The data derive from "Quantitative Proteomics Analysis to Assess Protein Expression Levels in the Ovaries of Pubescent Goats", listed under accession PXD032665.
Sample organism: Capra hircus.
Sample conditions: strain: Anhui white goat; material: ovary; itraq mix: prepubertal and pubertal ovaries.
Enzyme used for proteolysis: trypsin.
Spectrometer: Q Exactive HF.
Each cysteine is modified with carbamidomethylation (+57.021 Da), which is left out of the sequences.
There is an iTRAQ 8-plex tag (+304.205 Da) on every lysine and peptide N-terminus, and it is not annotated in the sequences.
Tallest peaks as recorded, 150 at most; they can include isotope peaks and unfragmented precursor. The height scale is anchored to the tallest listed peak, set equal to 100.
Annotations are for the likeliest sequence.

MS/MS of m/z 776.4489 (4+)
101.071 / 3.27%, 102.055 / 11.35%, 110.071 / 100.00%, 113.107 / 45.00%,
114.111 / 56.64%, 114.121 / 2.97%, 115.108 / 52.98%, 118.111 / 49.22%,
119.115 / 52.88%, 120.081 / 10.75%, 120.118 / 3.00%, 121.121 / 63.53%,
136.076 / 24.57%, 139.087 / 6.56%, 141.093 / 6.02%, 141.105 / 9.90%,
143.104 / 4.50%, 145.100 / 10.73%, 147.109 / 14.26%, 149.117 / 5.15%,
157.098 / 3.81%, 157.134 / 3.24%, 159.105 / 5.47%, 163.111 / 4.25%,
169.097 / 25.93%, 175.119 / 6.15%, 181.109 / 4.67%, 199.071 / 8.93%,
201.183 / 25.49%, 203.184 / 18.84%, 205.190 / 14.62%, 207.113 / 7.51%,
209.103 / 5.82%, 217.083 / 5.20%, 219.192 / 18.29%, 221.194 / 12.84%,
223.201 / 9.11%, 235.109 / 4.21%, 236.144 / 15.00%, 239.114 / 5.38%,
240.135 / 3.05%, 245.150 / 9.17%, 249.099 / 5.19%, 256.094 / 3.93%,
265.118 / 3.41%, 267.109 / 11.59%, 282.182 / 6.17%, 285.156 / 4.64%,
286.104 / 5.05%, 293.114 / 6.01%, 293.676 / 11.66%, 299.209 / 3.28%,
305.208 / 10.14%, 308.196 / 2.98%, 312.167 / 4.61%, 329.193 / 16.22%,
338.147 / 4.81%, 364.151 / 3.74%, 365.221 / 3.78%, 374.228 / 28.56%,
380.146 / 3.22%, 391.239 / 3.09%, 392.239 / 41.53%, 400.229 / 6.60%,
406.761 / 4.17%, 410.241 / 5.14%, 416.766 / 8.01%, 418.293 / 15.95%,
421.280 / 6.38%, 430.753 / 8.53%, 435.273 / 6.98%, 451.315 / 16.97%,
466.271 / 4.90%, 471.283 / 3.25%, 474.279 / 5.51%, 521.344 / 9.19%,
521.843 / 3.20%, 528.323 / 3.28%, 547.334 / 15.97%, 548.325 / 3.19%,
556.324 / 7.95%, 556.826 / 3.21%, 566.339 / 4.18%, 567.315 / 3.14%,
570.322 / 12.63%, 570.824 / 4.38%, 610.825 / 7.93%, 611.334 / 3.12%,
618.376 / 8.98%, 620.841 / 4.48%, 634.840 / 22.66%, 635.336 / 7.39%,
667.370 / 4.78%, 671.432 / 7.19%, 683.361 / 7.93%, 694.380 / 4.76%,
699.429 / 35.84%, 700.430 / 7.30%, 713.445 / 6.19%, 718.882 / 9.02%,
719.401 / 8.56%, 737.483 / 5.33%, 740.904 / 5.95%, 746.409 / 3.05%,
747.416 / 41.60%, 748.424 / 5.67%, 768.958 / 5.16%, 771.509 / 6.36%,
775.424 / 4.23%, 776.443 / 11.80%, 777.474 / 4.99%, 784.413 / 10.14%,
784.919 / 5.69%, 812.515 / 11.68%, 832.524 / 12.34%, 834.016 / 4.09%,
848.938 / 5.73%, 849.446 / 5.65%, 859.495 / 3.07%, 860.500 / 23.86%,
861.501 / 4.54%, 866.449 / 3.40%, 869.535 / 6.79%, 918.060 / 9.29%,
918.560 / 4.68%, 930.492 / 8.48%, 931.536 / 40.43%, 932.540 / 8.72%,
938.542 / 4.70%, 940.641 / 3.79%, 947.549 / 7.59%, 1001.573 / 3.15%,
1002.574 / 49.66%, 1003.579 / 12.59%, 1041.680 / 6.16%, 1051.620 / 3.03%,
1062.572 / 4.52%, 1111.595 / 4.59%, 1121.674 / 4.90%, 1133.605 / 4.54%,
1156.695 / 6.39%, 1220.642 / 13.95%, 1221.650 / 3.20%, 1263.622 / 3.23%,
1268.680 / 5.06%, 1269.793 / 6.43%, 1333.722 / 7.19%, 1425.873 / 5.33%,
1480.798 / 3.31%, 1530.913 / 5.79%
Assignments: 451.315 y1 +K, 940.641 y3 +GK, 1041.680 y4 +T, 521.344 y4++, 1156.695 y5 +D, 1269.793 y6 +L, 1425.873 y8 +GV, 713.445 y8++, 834.016 y10++ +IQ, 869.535 y11++ +A, 918.060 y12++ +P, 418.293 b1 +L, 547.334 b2 +E, 618.376 b3 +A, 747.416 b4 +E, 860.500 b5 +L, 931.536 b6 +A, 1002.574 b7 +A, 570.322 b8++ +H, 1268.680 b9 +E, 634.840 b9++, 683.361 b10++ +P, 718.882 b11++ +A, 768.958 y9-NH3++, 282.182 int. PAI, 285.156 int. QGV, 338.147 int. AHE, 410.241 int. PAIQ, 101.071 immonium Q, 102.055 immonium E, 110.071 immonium H, 113.107 reporter, 114.111 reporter, 114.121 reporter, 115.108 reporter, 118.111 reporter, 119.115 reporter, 120.118 reporter, 121.121 reporter, 521.843 y4++ iso1, 570.824 b8++ iso1, 635.336 b9++ iso1, 748.424 b4 iso1, 861.501 b5 iso1, 918.560 y12++ iso1, 932.540 b6 iso1, 1003.579 b7 iso1
Ranked matches:
1. LEAELAAHEPAIQGVLDTGKK	near certain, 99%
Mods: only the fixed ones
Molecular formula: C117[13C]21H232N35[15N]3O41
Theoretical neutral mass: 3101.7853 Da
Bonds covered: 17 of 20
Measured neutral mass: 3101.766 Da